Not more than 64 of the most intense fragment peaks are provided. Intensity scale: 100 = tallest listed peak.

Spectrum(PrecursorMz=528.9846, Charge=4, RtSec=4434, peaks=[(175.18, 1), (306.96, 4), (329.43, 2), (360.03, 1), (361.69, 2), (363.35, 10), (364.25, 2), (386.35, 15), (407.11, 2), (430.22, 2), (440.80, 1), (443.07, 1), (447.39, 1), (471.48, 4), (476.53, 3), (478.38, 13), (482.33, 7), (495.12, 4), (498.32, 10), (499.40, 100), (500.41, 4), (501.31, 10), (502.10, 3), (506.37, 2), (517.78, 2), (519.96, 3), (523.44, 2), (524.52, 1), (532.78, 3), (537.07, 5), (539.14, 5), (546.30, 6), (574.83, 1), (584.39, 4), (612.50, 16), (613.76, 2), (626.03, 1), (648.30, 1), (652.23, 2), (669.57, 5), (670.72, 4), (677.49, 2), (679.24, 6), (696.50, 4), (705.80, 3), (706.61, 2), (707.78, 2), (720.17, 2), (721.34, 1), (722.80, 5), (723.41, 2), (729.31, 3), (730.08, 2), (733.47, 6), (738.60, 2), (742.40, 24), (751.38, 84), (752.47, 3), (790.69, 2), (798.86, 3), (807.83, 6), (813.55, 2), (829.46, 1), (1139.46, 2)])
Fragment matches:
363.35  y3
478.38  y4
679.24  y11^2
722.80  y12^2
751.38  y13^2
807.83  y14^2
386.35  b2
499.40  b3
612.50  b4
669.57  b5
742.40  y13-18^2
798.86  y14-18^2
471.48  a3
364.25  y3 iso1
Putative IDs:
1) [TMT6plex]-VGLIGSC[Carbamidomethyl]TNSSYEDMGR with a calcium ion in place of two protons (+37.947 Da); the site is not settled (90%)
Protein match: Aconitate hydratase, mitochondrial (Aco2, Q99KI0)
Protein positions: 379-395

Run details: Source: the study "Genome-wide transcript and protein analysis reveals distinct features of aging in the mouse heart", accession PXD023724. The sample analysed here came from Mus musculus. Whole hearts lysed in SDS buffer, reduced/alkylated, methanol/chloroform precipitated, Lys-C/trypsin digested, TMT 10-plex labelled, basic reversed-phase fractionated into 24 fractions, LC-MS/MS on Orbitrap Fusion. Sample details: strain: Diversity Outbred; material: heart; mixed in run: 10 mice of ages 6, 12 and 18 months, both sexes. For digestion, trypsin was used. Instrument used: Orbitrap Fusion. Fragmentation used: CID. Fragment tolerance: 0.5 m/z.